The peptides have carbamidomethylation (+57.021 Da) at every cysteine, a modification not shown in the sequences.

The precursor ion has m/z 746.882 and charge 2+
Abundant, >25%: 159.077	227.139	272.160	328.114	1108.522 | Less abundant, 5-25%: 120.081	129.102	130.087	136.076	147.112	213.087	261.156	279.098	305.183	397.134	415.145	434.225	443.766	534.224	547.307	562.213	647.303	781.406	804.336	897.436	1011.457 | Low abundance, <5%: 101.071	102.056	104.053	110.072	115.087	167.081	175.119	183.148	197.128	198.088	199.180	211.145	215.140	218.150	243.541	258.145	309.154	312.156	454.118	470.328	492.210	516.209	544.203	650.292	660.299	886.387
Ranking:
* SALLPDDSFLESAK [0.99]
Share of listed intensity explained: 69%
Cleavages seen: 10 of 13
From protein: DEAD/DEAH box helicase (FUT82_12490, A0AAE6M970)
Position in protein: 515-528
Precursor neutral mass: 1491.749 Da
What each peak is: {"imm(E)": 102.056, "imm(F)": 120.081, "y_1-H2O": 129.102, "y_1-NH3": 130.087, "y_1": 147.112, "b_2": 159.077, "int LP-CO": 183.148, "int LP": 211.145, "int PD": 213.087, "y_2": 218.150, "b_3": 272.160, "y_3": 305.183, "int PDD": 328.114, "int PDDS": 415.145, "y_4": 434.225, "y_5": 547.307, "int PDDSF": 562.213, "y_7": 781.406, "y_9": 1011.457, "y_10": 1108.522}

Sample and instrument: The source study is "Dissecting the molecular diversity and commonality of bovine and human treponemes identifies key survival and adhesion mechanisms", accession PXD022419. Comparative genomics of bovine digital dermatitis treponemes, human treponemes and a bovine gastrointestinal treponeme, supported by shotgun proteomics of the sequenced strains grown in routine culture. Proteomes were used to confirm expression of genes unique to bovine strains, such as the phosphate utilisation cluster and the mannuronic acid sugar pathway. Conditions of this sample: material: cell pellet. Proteolysis was carried out with trypsin. Instrument for these spectra: Q Exactive.